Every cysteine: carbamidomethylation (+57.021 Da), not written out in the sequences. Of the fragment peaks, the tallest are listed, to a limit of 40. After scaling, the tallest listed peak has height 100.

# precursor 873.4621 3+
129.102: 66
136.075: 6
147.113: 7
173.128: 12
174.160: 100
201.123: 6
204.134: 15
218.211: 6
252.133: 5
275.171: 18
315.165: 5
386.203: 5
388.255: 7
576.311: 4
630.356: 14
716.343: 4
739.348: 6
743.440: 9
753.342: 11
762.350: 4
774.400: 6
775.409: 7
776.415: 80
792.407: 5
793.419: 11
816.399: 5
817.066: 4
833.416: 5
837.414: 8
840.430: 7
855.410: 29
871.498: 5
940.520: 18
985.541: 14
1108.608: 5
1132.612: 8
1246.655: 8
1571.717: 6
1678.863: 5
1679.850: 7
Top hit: TVNAQANKLPATYNFNQLNQLAGK
How sure: near certain
Modified residues: none
Explained intensity: 42%
Bonds covered: 15 of 23
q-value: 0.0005
Observed mass: 2617.364 Da
Residues the ladder does not order: T1-V2, Q5-L9, P10-A11, T12-Y13, N19-Q20
Peak labels:
129.102: 66 (y_1-H2O)
136.075: 6 (Imm-Y)
147.113: 7 (y_1)
173.128: 12 (a_2)
174.160: 100 (?)
201.123: 6 (b_2)
204.134: 15 (y_2)
218.211: 6 (?)
252.133: 5 (?)
275.171: 18 (y_3)
315.165: 5 (b_3)
386.203: 5 (b_4)
388.255: 7 (y_4)
576.311: 4 (?)
630.356: 14 (y_6)
716.343: 4 (?)
739.348: 6 (?)
743.440: 9 (y_7)
753.342: 11 (?)
762.350: 4 (?)
774.400: 6 (?)
775.409: 7 (?)
776.415: 80 (?)
792.407: 5 (?)
793.419: 11 (?)
816.399: 5 (?)
817.066: 4 (?)
833.416: 5 (?)
837.414: 8 (?)
840.430: 7 (?)
855.410: 29 (?)
871.498: 5 (y_8)
940.520: 18 (b_9)
985.541: 14 (y_9)
1108.608: 5 (b_11)
1132.612: 8 (y_10)
1246.655: 8 (y_11)
1571.717: 6 (?)
1678.863: 5 (y_15)
1679.850: 7 (?)

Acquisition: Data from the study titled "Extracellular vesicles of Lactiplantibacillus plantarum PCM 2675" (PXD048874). Sample details: organism: Lactiplantibacillus plantarum; strain: PCM 2675; material: extracellular vesicles; medium: MRS agar. The digest was prepared with trypsin. Acquisition instrument: Q Exactive HF.